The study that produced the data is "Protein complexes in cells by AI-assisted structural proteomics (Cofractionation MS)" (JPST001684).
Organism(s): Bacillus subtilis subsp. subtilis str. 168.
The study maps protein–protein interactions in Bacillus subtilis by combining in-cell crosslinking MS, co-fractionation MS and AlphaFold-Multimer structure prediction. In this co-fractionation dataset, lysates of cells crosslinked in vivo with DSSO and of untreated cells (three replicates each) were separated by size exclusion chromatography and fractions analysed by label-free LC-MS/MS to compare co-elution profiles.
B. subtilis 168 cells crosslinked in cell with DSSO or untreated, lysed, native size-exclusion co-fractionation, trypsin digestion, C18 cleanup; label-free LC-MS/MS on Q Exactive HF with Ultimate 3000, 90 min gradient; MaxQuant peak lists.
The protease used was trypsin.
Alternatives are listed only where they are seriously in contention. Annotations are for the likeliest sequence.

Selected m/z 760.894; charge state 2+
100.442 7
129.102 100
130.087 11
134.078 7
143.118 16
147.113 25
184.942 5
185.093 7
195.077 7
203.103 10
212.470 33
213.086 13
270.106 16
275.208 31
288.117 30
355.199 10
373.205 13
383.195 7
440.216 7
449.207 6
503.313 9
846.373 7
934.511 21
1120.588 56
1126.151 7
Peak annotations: 147.113 y1 +K | 275.208 y2 +K | 503.313 y4 +EV | 934.511 y8 | 1120.588 y10 +GE | 288.117 b3 +ETG | 129.102 y1-H2O | 130.087 y1-NH3 | 213.086 b2-H2O | 270.106 b3-H2O | 383.195 b4-H2O | 440.216 b5-H2O | 203.103 a2
Peptide matches:
- ETGIGESTKDEVKK: fairly confident
Modifications: none | Share of listed intensity explained: 73% | Backbone bonds with an ion: 6 of 13 | Source protein: PTS system trehalose-specific EIIBC component (treP, P39794) | Protein's organism: Bacillus subtilis | Residues whose order the peaks leave open: E1-G3, G5-E6, S7-D10, E11-V12